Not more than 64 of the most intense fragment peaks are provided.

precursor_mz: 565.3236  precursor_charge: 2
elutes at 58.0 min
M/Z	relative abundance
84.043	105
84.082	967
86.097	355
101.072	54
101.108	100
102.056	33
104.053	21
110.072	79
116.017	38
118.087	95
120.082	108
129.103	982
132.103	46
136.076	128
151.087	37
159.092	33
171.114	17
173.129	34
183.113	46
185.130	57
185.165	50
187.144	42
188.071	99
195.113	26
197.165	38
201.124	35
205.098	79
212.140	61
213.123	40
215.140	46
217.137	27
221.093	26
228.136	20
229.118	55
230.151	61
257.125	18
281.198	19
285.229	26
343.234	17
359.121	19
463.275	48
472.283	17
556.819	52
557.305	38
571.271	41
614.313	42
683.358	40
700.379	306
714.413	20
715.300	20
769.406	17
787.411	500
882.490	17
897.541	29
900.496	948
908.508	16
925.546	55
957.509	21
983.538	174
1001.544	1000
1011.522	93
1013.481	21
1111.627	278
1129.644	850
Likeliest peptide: KTLSPRELW (very strong)
Mods: none
Cleavages seen: 5 of 8
Taxon: Homo sapiens
Measured neutral mass: 1128.633 Da
Residues whose order the peaks leave open: P5-L8
Marked peaks: y8 at 1001.544, imm. K-NH3 at 84.082, y7 at 900.496, precursor at 1129.644, y6 at 787.411, imm. L/I at 86.097, y5 at 700.379, y8-H2O at 983.538, imm. E-H2O at 84.043, a1 at 101.108, y1 at 205.098, b2-H2O at 212.140, b2 at 230.151, b8 at 925.546, b8 2+ at 463.275, internal TL at 215.140, internal LS-H2O at 183.113, internal TL-CO at 187.144, b2-NH3 at 213.123, y5-NH3 at 683.358, internal LS at 201.124, internal LS-CO at 173.129, imm. E at 102.056, imm. W at 159.092, y6-H2O at 769.406, b3 at 343.234, y7-H2O at 882.490

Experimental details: Derived from Homo sapiens. Sample conditions: extract: MHC class I immunoprecipitated peptides. Digestion protocol: none (no protease). Measurements were performed with orbitrap as the instrument.